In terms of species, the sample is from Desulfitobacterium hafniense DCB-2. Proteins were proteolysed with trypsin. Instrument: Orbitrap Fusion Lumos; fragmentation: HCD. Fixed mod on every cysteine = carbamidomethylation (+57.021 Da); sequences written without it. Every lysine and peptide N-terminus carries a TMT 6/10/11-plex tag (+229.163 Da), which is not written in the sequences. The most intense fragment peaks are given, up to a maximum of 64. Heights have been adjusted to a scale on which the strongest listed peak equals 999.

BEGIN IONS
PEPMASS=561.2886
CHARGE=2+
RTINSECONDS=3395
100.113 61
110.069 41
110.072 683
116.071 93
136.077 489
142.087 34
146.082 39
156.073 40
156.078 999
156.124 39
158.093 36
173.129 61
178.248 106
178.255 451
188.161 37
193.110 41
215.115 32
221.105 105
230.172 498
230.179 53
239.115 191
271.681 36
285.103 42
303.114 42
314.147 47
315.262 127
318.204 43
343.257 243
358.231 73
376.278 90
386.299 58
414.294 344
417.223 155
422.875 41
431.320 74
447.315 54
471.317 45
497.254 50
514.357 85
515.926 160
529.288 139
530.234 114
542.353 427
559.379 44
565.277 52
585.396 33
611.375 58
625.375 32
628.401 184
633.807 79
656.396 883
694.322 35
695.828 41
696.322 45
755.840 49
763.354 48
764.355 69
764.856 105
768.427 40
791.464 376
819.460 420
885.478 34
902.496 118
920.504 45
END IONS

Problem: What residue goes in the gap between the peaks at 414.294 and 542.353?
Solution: The separation is 128.059, consistent with glutamine (Q) at residue mass 128.059.

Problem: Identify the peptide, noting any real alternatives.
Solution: LAQNYM[+15.9949]H [very high, 99%]

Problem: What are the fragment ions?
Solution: imm. H at 110.072, imm. Y at 136.077, y1+ at 156.078, tag ion at 230.172, y2-CH4SO+ at 239.115, y2-H2O+ at 285.103, y2+ at 303.114, internal AQN at 314.147, a1+ at 315.262, b1+ at 343.257, a2+ at 386.299, b2+ at 414.294, a3+ at 514.357, precursor-CH4SO++ at 529.288, b3+ at 542.353, a4+ at 628.401, b4+ at 656.396, a5+ at 791.464, b5+ at 819.460, b6-CH4SO+ at 902.496

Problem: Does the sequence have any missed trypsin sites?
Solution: No site was missed.

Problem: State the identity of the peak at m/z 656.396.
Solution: At m/z 656.396: b4+, corresponding to the first 4 residues (LAQN), charge 1+.